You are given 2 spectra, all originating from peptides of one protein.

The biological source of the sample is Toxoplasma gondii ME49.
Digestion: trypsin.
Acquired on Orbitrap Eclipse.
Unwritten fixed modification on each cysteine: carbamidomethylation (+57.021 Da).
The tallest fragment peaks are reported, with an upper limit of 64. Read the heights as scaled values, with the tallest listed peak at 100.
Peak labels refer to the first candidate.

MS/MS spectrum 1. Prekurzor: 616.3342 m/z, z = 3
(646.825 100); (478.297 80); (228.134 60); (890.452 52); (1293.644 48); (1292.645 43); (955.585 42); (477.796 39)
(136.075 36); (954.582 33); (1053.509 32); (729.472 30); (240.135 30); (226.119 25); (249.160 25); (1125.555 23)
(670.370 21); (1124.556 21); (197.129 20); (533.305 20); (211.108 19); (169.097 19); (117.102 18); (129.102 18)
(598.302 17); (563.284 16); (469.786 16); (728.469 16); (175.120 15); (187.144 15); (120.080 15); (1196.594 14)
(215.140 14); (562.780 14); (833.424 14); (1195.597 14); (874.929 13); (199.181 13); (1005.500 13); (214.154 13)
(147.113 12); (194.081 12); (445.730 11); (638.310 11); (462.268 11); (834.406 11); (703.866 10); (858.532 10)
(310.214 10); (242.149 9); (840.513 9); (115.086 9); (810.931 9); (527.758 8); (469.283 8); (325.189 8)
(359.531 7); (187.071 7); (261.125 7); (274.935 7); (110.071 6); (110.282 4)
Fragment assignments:
immonium H	110.071
immonium Y	136.075
internal PA	169.097
y1	175.120
internal LT-28	187.144
internal LT-18	197.129
b2-17	211.108
internal QL-28	214.154
internal LT	215.140
b2	228.134
internal PAA	240.135
internal QL	242.149
y8^2	445.730
y4	462.268
y5	533.305
y10^2	562.780
y10^2 M+1	563.284
y11^2	598.302
y12-17^2	638.310
y12^2	646.825
y6	670.370
y7	833.424
y8	890.452
y9	1053.509
y10	1124.556
y10 M+1	1125.555
y11	1195.597
y11 M+1	1196.594
y12	1292.645
y12 M+1	1293.644
Peptide: VQLTLPAAYGYHASLSR
Est. probability: 99%

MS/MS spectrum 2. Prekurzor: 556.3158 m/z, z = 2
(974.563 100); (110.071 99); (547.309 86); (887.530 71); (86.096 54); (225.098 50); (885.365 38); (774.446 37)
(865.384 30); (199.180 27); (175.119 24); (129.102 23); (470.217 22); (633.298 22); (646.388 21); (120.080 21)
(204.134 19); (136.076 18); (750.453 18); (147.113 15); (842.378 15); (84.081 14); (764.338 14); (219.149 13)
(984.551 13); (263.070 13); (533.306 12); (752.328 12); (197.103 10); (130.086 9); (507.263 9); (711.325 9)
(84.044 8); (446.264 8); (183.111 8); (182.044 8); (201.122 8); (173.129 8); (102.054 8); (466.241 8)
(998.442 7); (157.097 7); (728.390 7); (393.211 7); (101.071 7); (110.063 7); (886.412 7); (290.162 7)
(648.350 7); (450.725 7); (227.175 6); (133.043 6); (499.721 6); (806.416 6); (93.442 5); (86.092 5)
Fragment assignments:
immonium Q-17	84.044
immonium L/I	86.096
immonium Q	101.071
immonium H	110.071
internal SL-28	173.129
y1	175.119
internal SL-18	183.111
a2	197.103
internal SL	201.122
b2	225.098
b4	466.241
y5	533.306
prec-18^2	547.309
y6	646.388
b6-18	648.350
y7	774.446
b8-18	806.416
y8	887.530
y9	974.563
Peptide: HSLQLSASLR
Est. probability: 99%

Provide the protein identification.
Uncharacterized protein (TGME49_276890, A0A125YIQ5).

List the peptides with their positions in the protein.
VQLTLPAAYGYHASLSR (102-118), HSLQLSASLR (214-223).

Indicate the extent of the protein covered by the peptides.
That is 27 of 1174 residues, so 2%.